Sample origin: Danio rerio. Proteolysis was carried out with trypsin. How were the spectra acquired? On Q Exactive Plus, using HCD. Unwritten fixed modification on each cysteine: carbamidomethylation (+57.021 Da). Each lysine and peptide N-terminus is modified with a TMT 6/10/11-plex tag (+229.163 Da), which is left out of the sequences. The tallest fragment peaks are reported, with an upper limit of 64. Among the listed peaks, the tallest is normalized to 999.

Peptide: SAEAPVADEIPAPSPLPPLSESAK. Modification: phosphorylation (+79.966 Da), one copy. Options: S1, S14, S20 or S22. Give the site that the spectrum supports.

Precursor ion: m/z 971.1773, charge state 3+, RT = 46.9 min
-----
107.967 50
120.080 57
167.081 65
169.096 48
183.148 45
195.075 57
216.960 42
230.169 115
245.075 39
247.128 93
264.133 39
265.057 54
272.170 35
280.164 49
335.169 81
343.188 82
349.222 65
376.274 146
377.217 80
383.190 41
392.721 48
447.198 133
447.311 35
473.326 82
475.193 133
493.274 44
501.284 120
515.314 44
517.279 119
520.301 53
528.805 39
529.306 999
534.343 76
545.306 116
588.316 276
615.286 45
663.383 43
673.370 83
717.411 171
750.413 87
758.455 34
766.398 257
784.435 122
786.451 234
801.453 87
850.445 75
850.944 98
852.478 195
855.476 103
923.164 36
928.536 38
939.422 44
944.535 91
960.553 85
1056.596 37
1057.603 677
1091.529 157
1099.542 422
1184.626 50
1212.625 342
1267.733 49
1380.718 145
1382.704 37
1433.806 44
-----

It sits on S14: SAEAPVADEIPAPS(+79.97)PLPPLSESAK. Fits S14, not S20: y(8)^2+ at 529.306, y(5) at 750.413 and y(8) at 1057.603. Ion evidence (y(8)^2+ at 529.306, y(5) at 750.413 and y(8) at 1057.603) fits S14, not S22. The evidence from b(4) at 588.316, b(9) at 1099.542 and b(10) at 1212.625 fits S14 and not S1.

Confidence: 99%
Assignments:
169.10  internal AP
230.17  whole tag
245.08  internal DE
265.06  internal PS(+79.97)
376.27  y(1)
383.19  internal PVAD
447.31  y(2)
475.19  internal PS(+79.97)PL
517.28  b(3)
520.30  y(8)-H2O^2+
529.31  y(8)^2+
534.34  y(3)
588.32  b(4)
663.38  y(4)
717.41  y(12)-H3PO4^2+
750.41  y(5)
766.40  y(12)^2+
784.44  b(6)
801.45  y(14)-H3PO4^2+
850.45  y(14)^2+
850.94  y(14)^2+ isotope
855.48  b(7)
960.55  y(7)
1057.60  y(8)
1099.54  b(9)
1184.63  a(10)
1212.63  b(10)
1267.73  y(10)
1380.72  b(12)
1433.81  y(12)-H3PO4